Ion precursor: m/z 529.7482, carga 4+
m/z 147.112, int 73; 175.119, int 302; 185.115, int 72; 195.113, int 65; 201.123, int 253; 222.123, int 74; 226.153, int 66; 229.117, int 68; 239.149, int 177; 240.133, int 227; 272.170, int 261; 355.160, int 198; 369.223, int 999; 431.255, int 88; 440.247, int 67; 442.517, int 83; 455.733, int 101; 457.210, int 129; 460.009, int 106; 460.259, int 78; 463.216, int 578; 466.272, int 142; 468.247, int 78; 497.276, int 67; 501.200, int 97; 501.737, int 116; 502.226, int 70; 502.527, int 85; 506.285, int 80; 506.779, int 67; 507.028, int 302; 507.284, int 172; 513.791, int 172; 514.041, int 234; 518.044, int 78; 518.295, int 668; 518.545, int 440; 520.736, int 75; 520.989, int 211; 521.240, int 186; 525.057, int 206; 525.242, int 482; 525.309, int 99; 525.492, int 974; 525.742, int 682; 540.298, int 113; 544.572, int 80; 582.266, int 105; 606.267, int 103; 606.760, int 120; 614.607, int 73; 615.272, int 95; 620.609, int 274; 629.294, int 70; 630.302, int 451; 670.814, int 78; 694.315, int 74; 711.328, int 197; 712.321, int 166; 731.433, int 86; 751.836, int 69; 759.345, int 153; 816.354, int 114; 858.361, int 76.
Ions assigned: 175.119 is y1, 272.170 is y2, 369.223 is y3, 185.115 is y3(2+), 630.302 is y5, 759.345 is y6, 501.737 is y8(2+), 694.315 is y11(2+), 463.216 is y11(3+), 751.836 is y12(2+), 816.354 is y13(2+), 544.572 is y13(3+), 582.266 is y14(3+), 620.609 is y15(3+), 615.272 is b10(2+), 239.149 is b2-18, 240.133 is b2-17, 355.160 is b3-17, 468.247 is b4-17, 711.328 is b6-18, 606.267 is b10-18(2+), 606.760 is b10-17(2+), 525.242 is prec-18(4+), 525.492 is prec-17(4+), 195.113 is internal-PP, 201.123 is internal-DL-28, 229.117 is internal-DL, 501.200 is internal-DNRD, 525.742 is prec-17(4+) M+1, 712.321 is b6-18 M+1
Peptide matches:
  QKDLEDNRDDKETC(+57.02)PPR: high, 99%
Modifications: carbamidomethylation on C14
Elemental formula: C84H138N28O34S
Precursor error: -0.7 ppm
Matched intensity: 62%
Backbone bonds with an ion: 12 of 16
Neutral mass: 2114.964 Da
Order not fixed by the main ion series: Q1-K2, N7-D9, T13-C14

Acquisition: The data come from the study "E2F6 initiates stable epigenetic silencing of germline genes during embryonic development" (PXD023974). Derived from Mus musculus. The sample: strain: E14TG2a embryonic stem cells; material: nuclear extract; genotype: control (no tagged E2F6); treatment: anti-HA immunoprecipitation. MS used: Q Exactive Plus.